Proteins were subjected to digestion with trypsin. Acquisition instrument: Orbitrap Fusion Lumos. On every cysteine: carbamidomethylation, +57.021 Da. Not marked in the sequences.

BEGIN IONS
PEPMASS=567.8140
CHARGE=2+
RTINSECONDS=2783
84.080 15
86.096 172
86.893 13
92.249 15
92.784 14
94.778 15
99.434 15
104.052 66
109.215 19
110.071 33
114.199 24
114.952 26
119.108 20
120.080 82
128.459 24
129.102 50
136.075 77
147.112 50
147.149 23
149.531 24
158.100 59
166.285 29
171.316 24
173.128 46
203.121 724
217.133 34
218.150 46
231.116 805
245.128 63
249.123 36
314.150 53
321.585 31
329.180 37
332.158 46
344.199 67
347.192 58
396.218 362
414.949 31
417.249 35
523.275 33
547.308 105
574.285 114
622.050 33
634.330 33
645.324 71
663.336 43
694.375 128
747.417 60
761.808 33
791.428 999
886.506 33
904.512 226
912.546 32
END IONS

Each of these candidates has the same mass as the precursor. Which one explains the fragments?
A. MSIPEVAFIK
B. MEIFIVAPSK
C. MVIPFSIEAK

MVIPFSIEAK (C). b and y ions with a match: 2 for A, 2 for B and 10 for C.

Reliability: almost certain
Peak identities:
- 84.080: Imm-K-NH3
- 86.096: Imm-L/I
- 104.052: Imm-M
- 120.080: Imm-F
- 129.102: y1-H2O
- 147.112: y1
- 203.121: a2
- 217.133: int. PF-CO
- 218.150: y2
- 231.116: b2
- 245.128: int. PF
- 314.150: int. PFS-H2O
- 329.180: y3-H2O
- 332.158: int. PFS
- 344.199: b3
- 347.192: y3
- 396.218: y7++
- 547.308: y5
- 574.285: int. PFSIE
- 645.324: int. PFSIEA
- 694.375: y6
- 791.428: y7
- 886.506: y8-H2O
- 904.512: y8